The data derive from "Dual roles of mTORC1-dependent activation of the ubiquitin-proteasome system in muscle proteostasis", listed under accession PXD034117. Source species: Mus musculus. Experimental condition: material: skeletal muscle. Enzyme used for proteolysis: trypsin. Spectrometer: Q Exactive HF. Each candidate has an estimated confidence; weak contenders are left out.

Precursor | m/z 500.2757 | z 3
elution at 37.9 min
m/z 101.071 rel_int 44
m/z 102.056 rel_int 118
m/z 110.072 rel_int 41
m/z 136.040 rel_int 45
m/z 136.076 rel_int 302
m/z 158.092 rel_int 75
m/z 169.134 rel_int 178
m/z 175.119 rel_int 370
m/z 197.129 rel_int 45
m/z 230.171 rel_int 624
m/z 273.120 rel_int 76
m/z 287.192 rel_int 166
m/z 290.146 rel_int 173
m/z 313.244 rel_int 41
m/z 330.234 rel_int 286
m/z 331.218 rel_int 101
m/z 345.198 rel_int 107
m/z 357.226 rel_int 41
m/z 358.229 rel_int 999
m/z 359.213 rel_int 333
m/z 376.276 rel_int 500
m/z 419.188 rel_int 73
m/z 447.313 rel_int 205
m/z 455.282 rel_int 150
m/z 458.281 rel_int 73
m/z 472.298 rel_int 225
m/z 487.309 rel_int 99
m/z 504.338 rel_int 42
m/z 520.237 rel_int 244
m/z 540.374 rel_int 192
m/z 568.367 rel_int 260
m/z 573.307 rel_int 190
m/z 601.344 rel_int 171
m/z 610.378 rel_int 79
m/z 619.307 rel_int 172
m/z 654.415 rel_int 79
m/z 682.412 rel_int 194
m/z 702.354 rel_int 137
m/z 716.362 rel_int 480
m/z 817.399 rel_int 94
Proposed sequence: [+229.1629]-GAPLNTPVTEDR
Confidence: 99%
Mods: a TMT 6/10/11-plex tag on the N-terminus | Chemical formula: C61[13C]4H108N17[15N]O22 | Error: +4.2 ppm | Matched intensity: 65% | Cleavages seen: 11 of 11 | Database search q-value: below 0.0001 | Residues whose order the peaks leave open: none
Fragment annotation:
| m/z | ion |
|---|---|
| 102.056 | immonium E |
| 158.092 | y1-NH3 |
| 169.134 | int. PV-CO |
| 175.119 | y1 |
| 197.129 | int. PV |
| 230.171 | cleaved tag |
| 273.120 | y2-NH3 |
| 287.192 | b1 |
| 290.146 | y2 |
| 330.234 | a2 |
| 358.229 | b2 |
| 419.188 | y3 |
| 455.282 | b3 |
| 520.237 | y4 |
| 540.374 | a4 |
| 568.367 | b4 |
| 619.307 | y5 |
| 654.415 | a5 |
| 682.412 | b5 |
| 716.362 | y6 |
| 817.399 | y7 |